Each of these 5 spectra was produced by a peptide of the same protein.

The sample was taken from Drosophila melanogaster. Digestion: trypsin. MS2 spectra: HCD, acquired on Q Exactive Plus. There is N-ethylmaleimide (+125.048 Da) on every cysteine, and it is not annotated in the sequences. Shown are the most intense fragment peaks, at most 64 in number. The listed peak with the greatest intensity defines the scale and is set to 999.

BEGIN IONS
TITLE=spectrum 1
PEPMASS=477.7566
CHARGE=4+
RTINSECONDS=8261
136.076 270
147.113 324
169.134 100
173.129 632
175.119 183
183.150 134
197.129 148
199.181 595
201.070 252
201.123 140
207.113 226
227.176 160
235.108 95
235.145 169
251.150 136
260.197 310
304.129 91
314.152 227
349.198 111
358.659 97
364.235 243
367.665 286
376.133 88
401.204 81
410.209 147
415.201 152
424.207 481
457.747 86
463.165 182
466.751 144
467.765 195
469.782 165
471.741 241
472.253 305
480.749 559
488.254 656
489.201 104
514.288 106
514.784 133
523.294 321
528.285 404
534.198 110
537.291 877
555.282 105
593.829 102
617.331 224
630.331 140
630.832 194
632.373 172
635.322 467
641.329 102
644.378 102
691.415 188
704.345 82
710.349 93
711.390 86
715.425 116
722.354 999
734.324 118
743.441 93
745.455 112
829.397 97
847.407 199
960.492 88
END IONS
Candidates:
1. IIHKDHESILSFCLK | 99%
Peak annotations:
147.113 → y(1)
173.129 → int SI-CO
199.181 → a(2)
201.123 → int SI
207.113 → int SF-CO
227.176 → b(2)
235.108 → int SF
251.150 → int IH
260.197 → y(2)
364.235 → b(3)
376.133 → int FC
463.165 → int SFC
471.741 → b(8)-H2O(2+)
480.749 → b(8)(2+)
488.254 → y(3)
528.285 → b(9)-H2O(2+)
537.291 → b(9)(2+)
593.829 → b(10)(2+)
635.322 → y(4)
704.345 → y(5)-H2O
722.354 → y(5)
960.492 → b(8)

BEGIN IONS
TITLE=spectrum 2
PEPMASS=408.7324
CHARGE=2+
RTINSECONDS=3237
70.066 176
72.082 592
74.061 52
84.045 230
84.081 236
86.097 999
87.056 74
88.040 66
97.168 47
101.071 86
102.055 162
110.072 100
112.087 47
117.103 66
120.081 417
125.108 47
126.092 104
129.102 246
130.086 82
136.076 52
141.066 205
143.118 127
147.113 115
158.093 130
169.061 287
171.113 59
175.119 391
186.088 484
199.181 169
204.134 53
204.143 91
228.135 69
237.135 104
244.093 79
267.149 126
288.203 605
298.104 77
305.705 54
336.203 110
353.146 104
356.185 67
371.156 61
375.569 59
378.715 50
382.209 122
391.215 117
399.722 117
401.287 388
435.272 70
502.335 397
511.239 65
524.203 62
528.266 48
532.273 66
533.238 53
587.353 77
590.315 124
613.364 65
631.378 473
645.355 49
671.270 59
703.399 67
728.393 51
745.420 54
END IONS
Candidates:
1. ANETLLR | 99%
Peak annotations:
74.061 → imm. T
84.045 → imm. E-H2O
86.097 → imm. L/I
87.056 → imm. N
102.055 → imm. E
112.087 → imm. R-NH3
158.093 → a(2)
169.061 → b(2)-NH3
175.119 → y(1)
186.088 → b(2)
244.093 → int NE
288.203 → y(2)
298.104 → b(3)-NH3
401.287 → y(3)
502.335 → y(4)
613.364 → y(5)-H2O
631.378 → y(5)
728.393 → y(6)-NH3
745.420 → y(6)

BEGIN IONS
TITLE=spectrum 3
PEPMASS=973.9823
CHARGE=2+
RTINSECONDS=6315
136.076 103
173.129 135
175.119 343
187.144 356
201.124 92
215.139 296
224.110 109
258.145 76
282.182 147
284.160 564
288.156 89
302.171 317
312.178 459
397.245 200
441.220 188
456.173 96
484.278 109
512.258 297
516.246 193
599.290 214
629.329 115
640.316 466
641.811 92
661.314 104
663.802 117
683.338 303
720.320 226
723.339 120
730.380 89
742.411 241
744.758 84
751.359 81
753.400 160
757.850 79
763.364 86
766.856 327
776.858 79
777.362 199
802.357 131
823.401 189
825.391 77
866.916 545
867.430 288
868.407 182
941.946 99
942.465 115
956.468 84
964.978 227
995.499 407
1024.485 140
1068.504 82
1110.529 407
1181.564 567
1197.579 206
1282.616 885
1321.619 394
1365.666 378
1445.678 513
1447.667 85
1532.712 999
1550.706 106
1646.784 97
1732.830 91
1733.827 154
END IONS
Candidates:
1. TLSISYTADQNIQAEHR | 99%
Peak annotations:
136.076 → imm. Y
173.129 → int LS-CO
175.119 → y(1)
187.144 → a(2)
201.124 → int LS
215.139 → b(2)
284.160 → b(3)-H2O
288.156 → int SIS
302.171 → b(3)
312.178 → y(2)
397.245 → b(4)-H2O
441.220 → y(3)
484.278 → b(5)-H2O
512.258 → y(4)
640.316 → y(5)
641.811 → y(11)(2+)
723.339 → y(12)(2+)
753.400 → y(6)
757.850 → y(13)-H2O(2+)
766.856 → y(13)(2+)
823.401 → y(14)(2+)
866.916 → y(15)(2+)
964.978 → prec-H2O(2+)
995.499 → y(8)
1110.529 → y(9)
1181.564 → y(10)
1282.616 → y(11)
1445.678 → y(12)
1532.712 → y(13)
1732.830 → y(15)
1733.827 → y(15) isotope

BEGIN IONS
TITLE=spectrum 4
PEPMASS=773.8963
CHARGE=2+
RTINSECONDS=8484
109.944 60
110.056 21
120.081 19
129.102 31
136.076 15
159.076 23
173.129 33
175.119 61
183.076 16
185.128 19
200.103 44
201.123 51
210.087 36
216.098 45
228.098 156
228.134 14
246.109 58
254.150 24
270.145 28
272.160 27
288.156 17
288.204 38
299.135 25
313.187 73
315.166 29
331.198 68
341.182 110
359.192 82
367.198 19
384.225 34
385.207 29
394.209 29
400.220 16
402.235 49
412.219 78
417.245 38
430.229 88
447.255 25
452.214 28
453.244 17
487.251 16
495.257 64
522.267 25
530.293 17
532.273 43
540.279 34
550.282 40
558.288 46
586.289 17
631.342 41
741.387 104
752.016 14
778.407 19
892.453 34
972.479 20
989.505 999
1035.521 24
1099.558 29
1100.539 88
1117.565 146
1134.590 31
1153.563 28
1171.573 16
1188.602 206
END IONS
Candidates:
1. ASSLAQPNFVDEIR | 99%
Peak annotations:
120.081 → imm. F
159.076 → b(2)
173.129 → int SL-CO
175.119 → y(1)
185.128 → int LA
200.103 → int AQ
201.123 → int SL
228.098 → b(3)-H2O
246.109 → b(3)
254.150 → int SLA-H2O
270.145 → int SSL-H2O
272.160 → int SLA
288.156 → int SSL
288.204 → y(2)
313.187 → int LAQ
331.198 → a(4)
341.182 → b(4)-H2O
359.192 → b(4)
400.220 → y(3)-NH3
402.235 → a(5)
412.219 → b(5)-H2O
417.245 → y(3)
430.229 → b(5)
495.257 → y(8)(2+)
530.293 → a(6)
532.273 → y(4)
540.279 → b(6)-H2O
550.282 → y(9)-H2O(2+)
558.288 → b(6)
586.289 → y(10)-NH3(2+)
631.342 → y(5)
778.407 → y(6)
892.453 → y(7)
972.479 → y(8)-NH3
989.505 → y(8)
1099.558 → y(9)-H2O
1100.539 → y(9)-NH3
1117.565 → y(9)
1171.573 → y(10)-NH3
1188.602 → y(10)

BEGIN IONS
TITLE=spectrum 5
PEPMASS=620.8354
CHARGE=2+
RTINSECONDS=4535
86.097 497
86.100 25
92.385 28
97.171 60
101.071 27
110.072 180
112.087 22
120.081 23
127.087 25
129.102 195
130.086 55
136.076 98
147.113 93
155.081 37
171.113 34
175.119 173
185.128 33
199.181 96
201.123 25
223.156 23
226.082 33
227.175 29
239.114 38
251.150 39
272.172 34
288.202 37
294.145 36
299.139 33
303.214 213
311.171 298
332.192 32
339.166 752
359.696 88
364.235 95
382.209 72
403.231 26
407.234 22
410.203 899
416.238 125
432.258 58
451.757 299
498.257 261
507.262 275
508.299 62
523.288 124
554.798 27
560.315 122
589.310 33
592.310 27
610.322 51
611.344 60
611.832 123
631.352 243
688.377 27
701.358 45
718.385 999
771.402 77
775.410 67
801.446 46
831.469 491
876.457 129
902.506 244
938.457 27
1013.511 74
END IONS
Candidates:
1. [-17.0265]-QNIALSAQEKR | 99%
Peak annotations:
86.097 → imm. L/I
101.071 → imm. Q
112.087 → imm. R-NH3
175.119 → y(1)
185.128 → int IA
201.123 → int LS
226.082 → b(2)
303.214 → y(2)
311.171 → a(3)
339.166 → b(3)
359.696 → y(6)(2+)
382.209 → a(4)
407.234 → y(7)-H2O(2+)
410.203 → b(4)
416.238 → y(7)(2+)
432.258 → y(3)
451.757 → y(8)(2+)
508.299 → y(9)(2+)
523.288 → b(5)
560.315 → y(4)
592.310 → b(6)-H2O
610.322 → b(6)
611.832 → prec-H2O(2+)
631.352 → y(5)
701.358 → y(6)-NH3
718.385 → y(6)
831.469 → y(7)
902.506 → y(8)
938.457 → b(9)

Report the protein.
Uncharacterized protein DmX (Rbcn-3A, Q24593).